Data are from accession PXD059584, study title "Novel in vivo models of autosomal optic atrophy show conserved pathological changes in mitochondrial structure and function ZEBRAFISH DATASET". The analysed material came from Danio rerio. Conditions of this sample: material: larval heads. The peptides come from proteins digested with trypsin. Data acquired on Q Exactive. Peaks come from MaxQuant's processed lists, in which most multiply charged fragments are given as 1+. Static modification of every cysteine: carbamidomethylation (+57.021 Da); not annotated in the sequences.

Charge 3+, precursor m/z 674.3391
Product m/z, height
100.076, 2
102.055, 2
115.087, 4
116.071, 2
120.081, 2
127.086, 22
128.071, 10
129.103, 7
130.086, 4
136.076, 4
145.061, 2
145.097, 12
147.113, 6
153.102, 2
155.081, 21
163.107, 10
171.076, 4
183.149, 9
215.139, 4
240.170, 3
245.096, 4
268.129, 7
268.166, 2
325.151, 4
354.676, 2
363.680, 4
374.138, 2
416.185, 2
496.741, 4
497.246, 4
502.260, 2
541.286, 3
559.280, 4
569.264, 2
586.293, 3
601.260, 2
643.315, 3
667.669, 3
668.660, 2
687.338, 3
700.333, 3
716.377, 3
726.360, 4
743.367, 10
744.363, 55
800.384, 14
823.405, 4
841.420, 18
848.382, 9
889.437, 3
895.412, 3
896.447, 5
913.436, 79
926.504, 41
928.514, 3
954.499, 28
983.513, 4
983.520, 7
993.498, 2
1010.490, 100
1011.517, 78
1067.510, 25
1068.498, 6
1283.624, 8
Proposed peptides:
#1 DGSRGLTGPIGPP(ox)GPSGP(ox)NGAK	75%
Neutral mass: 2019.995 Da
What each peak is: 127.086 (GP-CO internal); 129.103 (y1-H2O); 130.086 (y1-NH3); 145.061 (a2); 147.113 (y1); 155.081 (GP internal); 171.076 (P(ox)G internal); 215.139 (LT internal); 268.129 (GPP(ox) internal); 268.166 (GPI internal); 325.151 (GPP(ox)G internal); 363.680 (b8-H2O 2+); 416.185 (b4); 496.741 (y11-H2O 2+); 497.246 (y11-H2O 2+ M+1); 502.260 (y5); 559.280 (y6); 569.264 (b6-NH3); 586.293 (b6); 668.660 (prec-NH3 3+); 687.338 (b7); 726.360 (b8-H2O); 743.367 (y8); 744.363 (b8); 800.384 (y9); 823.405 (b9-H2O); 841.420 (b9); 913.436 (y10); 926.504 (a10); 954.499 (b10); 983.520 (a11); 993.498 (b11-H2O); 1010.490 (y11); 1011.517 (b11); 1067.510 (y12)